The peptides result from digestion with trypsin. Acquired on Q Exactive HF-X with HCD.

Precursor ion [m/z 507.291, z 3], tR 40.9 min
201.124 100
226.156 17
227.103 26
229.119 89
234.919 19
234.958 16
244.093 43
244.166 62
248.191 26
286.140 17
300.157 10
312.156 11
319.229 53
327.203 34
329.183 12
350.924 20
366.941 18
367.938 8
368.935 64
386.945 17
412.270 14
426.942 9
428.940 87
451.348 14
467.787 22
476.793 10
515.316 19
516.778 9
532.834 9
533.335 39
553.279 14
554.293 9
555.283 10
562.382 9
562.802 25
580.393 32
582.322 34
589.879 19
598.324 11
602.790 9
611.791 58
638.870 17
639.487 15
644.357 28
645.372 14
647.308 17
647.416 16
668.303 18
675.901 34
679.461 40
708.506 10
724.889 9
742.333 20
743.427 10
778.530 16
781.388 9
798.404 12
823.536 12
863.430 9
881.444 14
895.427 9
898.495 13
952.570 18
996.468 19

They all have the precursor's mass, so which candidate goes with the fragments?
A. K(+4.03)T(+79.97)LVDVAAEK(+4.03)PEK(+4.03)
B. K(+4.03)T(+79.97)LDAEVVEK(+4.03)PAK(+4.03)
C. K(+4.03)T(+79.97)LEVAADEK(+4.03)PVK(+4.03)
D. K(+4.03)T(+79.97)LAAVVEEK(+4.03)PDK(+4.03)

B, i.e. K(+4.03)T(+79.97)LDAEVVEK(+4.03)PAK(+4.03).

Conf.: 99%
Matched peaks: {"y3": 319.23, "y6": 679.46, "y5": 580.39, "b6-H3PO4": 644.36, "b6": 742.33, "b5-H3PO4": 515.32, "y7": 778.53, "y4": 451.35, "b7-H3PO4": 743.43, "y5-H2O": 562.38}